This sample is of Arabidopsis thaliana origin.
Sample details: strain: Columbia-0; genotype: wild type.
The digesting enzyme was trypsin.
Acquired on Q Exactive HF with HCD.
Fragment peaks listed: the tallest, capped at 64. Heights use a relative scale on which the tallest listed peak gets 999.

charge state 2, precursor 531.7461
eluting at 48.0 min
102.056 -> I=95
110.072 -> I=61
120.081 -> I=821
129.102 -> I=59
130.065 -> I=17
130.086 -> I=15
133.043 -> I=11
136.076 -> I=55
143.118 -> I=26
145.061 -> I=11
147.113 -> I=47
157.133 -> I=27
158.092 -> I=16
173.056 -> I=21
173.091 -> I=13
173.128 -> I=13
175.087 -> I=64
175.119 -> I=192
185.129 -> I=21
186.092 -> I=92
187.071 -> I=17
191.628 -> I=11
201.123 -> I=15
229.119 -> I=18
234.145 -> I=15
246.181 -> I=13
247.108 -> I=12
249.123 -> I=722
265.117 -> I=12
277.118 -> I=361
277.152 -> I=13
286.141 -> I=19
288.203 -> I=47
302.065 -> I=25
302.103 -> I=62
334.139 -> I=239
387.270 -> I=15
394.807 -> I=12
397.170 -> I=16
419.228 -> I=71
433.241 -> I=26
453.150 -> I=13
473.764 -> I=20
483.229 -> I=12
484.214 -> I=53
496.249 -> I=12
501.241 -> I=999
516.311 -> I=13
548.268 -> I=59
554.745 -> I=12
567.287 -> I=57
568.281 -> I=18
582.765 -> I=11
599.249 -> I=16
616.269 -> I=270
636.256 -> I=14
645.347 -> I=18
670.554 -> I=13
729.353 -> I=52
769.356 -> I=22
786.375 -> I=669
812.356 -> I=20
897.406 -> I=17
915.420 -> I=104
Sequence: FEGIDPNDR 0.99
Formula: C45H67N13O17 | Calculated monoisotopic mass: 1061.4778 Da | Error: -0.1 ppm | Bonds covered: 6 of 8 | Stretches of unproven order: P6-D8
Peaks accounted for: 501.241 [y4]; 120.081 [imm(F)]; 249.123 [a2]; 786.375 [y7]; 277.118 [b2]; 616.269 [y5]; 334.139 [b3]; 175.119 [y1]; 915.420 [y8]; 102.056 [imm(E)]; 484.214 [y4-NH3]; 729.353 [y6]; 286.141 [int(GID)]; 229.119 [int(ID)]; 187.071 [int(EG)]; 897.406 [y8-H2O]; 158.092 [y1-NH3]; 201.123 [int(ID-CO)]; 483.229 [y4-H2O]